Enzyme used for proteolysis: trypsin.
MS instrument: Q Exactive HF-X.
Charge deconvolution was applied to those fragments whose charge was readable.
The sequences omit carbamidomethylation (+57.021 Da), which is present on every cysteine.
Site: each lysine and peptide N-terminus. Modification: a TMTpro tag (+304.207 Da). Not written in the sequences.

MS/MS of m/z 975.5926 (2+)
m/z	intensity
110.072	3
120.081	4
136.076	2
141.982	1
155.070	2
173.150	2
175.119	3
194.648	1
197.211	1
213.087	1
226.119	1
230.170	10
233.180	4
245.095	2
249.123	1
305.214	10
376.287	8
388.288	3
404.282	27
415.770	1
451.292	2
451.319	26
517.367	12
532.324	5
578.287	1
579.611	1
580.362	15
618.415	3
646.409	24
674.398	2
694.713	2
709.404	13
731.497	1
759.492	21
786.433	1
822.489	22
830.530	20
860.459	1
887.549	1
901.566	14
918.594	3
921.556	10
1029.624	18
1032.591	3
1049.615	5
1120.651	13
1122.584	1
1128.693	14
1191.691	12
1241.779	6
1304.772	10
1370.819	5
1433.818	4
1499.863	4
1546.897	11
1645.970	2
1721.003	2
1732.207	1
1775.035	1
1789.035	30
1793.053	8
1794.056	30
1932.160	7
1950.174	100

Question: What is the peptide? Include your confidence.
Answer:
* VLELAAQVLEEK: 99%

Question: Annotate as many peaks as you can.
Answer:
| m/z | ion |
|---|---|
| 305.21 | intact tag |
| 376.29 | a1 |
| 404.28 | b1 |
| 451.32 | y1 |
| 517.37 | b2 |
| 580.36 | y2 |
| 618.42 | a3 |
| 646.41 | b3 |
| 709.40 | y3 |
| 731.50 | a4 |
| 759.49 | b4 |
| 822.49 | y4 |
| 830.53 | b5 |
| 901.57 | b6 |
| 921.56 | y5 |
| 1029.62 | b7 |
| 1032.59 | y6-NH3 |
| 1049.62 | y6 |
| 1120.65 | y7 |
| 1128.69 | b8 |
| 1191.69 | y8 |
| 1241.78 | b9 |
| 1304.77 | y9 |
| 1370.82 | b10 |
| 1433.82 | y10 |
| 1499.86 | b11 |
| 1546.90 | y11 |
| 1950.17 | p |

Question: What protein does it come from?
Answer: Calsequestrin (CASQ2, A0A9F2WK48), residues 76 to 87.

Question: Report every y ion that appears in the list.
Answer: y1, y2, y3, y4, y5, y6, y7, y8, y9, y10 and y11.

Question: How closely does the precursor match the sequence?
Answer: Using the theoretical m/z of 975.5920, one obtains an error of +0.6 ppm.